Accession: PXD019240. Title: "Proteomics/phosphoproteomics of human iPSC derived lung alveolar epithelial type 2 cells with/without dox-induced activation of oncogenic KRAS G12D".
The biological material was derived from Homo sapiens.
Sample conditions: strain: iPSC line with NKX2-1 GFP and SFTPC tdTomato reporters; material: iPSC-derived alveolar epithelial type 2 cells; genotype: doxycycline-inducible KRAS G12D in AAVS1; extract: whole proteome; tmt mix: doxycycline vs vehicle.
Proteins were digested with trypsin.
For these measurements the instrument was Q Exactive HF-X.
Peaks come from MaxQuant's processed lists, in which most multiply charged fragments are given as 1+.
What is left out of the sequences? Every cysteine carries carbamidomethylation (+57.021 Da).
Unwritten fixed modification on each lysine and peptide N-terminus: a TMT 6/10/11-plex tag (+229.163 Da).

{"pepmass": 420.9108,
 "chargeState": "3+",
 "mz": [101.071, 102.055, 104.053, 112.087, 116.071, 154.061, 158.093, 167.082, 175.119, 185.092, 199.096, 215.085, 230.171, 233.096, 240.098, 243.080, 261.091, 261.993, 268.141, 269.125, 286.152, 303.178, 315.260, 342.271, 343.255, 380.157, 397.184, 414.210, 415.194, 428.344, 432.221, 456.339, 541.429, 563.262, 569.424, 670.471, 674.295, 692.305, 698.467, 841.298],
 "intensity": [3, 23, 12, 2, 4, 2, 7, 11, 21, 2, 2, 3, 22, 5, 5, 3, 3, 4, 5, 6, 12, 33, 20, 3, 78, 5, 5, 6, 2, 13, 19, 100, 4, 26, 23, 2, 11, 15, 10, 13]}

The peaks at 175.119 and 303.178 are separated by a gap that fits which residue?
Spacing 128.059 -> glutamine (Q), residue mass 128.059.

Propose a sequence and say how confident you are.
  LLIEMEQR - near certain

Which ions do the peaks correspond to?
mz,ion
456.339,b2
343.255,b1
303.178,y2
563.262,y4
102.055,immonium E
569.424,b3
230.171,tag ion
175.119,y1
315.260,a1
432.221,y3
692.305,y5
428.344,a2
286.152,y2-NH3
104.053,immonium M
674.295,y5-H2O
698.467,b4
158.093,y1-NH3
414.210,y3-H2O
233.096,internal EM-CO
541.429,a3
261.091,internal EM
243.080,internal EM-H2O
101.071,immonium Q
415.194,y3-NH3
670.471,a4
112.087,immonium R-NH3

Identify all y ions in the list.
y1, y2, y3, y4 and y5.

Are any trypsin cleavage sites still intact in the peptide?
None were missed.